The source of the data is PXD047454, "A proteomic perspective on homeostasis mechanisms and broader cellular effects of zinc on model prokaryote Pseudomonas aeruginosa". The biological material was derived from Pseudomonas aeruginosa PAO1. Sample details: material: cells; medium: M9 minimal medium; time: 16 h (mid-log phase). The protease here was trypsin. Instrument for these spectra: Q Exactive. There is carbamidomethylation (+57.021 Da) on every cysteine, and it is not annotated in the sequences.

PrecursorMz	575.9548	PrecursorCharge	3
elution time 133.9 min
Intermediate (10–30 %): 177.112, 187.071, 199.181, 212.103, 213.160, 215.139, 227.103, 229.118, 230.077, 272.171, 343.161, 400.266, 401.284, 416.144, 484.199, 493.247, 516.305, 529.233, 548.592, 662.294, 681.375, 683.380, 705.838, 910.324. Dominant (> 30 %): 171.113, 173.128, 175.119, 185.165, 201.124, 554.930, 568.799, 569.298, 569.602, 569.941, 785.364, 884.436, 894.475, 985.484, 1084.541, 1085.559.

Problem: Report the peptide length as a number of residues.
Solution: The peptide is 15 residues long.

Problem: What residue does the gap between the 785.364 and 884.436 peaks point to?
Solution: That is a gap of 99.072, so it matches valine (V) (residue mass 99.068).

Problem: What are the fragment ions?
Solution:
  985.484 y8
  175.119 y1
  569.298 y4
  785.364 y6
  1084.541 y9
  171.113 b2
  884.436 y7
  493.247 y8^2
  343.161 internal-NDL
  529.233 b5
  416.144 internal-GEND

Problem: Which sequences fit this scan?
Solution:
* IGENDLVTVSEHAWR | firm